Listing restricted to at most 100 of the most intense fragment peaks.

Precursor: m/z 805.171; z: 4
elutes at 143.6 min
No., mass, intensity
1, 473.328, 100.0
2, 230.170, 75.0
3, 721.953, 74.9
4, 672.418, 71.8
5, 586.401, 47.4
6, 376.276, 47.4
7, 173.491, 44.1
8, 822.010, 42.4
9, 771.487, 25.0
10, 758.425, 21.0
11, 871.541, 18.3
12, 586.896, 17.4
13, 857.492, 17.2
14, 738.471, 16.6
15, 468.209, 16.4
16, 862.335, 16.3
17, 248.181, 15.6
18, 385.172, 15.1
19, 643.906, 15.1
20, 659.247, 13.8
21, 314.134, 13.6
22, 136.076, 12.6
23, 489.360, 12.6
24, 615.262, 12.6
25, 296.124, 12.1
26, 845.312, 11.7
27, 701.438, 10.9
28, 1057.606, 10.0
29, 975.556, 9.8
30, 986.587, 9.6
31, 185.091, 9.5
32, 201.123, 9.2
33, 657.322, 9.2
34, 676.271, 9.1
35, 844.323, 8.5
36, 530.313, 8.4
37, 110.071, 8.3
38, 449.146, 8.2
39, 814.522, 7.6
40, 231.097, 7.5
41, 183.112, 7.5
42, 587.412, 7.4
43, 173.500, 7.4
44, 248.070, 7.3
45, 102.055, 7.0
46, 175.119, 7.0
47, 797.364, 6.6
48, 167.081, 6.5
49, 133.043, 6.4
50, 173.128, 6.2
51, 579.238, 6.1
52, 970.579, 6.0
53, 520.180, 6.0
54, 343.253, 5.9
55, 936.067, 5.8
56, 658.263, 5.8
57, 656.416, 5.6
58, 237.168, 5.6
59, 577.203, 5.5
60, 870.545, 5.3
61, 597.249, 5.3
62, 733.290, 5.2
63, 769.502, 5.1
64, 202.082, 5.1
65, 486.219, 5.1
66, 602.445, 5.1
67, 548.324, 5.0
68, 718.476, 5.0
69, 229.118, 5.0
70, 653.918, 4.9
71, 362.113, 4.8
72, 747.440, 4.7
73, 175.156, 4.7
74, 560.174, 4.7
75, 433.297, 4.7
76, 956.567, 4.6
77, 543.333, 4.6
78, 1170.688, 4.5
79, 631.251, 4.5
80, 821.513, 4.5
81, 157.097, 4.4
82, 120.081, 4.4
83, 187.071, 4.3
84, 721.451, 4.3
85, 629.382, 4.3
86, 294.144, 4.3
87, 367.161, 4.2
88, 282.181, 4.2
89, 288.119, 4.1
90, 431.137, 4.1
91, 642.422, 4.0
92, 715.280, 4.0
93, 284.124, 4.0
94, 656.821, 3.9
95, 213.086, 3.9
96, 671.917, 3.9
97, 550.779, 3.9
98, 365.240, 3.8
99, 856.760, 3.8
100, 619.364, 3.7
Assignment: C[+57.0215]SNSAGVGEPSEATEVTVVGDK[+229.1629]LDIPK[+229.1629]
ID confidence: 99%
Chemical formula: C131[13C]8H231N33[15N]2O49S | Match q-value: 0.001 | Measured neutral mass: 3216.655 Da | Stretches of unproven order: C1-S2, P10-A13, D21-K22, D24-I25
Fragment ions: {"102.055": "imm(E)", "133.043": "a1", "157.097": "int(GV)", "167.081": "int(PS-H2O)", "173.128": "int(VT-CO)", "183.112": "int(VT-H2O)", "185.091": "int(PS)", "187.071": "int(GE)", "201.123": "int(VT)", "202.082": "int(SN)", "213.086": "int(TE-H2O)", "229.118": "int(EV)", "230.170": "cleaved tag", "231.097": "int(TE)", "237.168": "y2++", "248.070": "b2", "284.124": "int(GEP)", "288.119": "int(SEA)", "296.124": "int(EPS-H2O)", "314.134": "int(EPS)", "362.113": "b3", "376.276": "y1", "385.172": "int(PSEA)", "431.137": "b4-H2O", "449.146": "b4", "473.328": "y2", "486.219": "int(PSEAT)", "520.180": "b5", "530.313": "int(GDK[+229.1629])", "560.174": "b6-NH3", "577.203": "b6", "615.262": "int(PSEATE)", "629.382": "int(VGDK[+229.1629])", "643.906": "y7++", "658.263": "b7-H2O", "659.247": "b7-NH3", "672.418": "y8++", "676.271": "b7", "701.438": "y4", "715.280": "b8-H2O", "721.953": "y9++", "733.290": "b8", "771.487": "y10++", "814.522": "y5", "822.010": "y11++", "844.323": "b9-H2O", "845.312": "b9-NH3", "862.335": "b9", "871.541": "y12++", "936.067": "y13++", "986.587": "y14++"}

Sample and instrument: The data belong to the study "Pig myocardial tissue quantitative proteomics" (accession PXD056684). The sample under study is from Sus scrofa domesticus. The sample: strain: Large White; material: myocardial tissue. Protease used: trypsin. How were the spectra acquired? On Orbitrap Fusion, using HCD.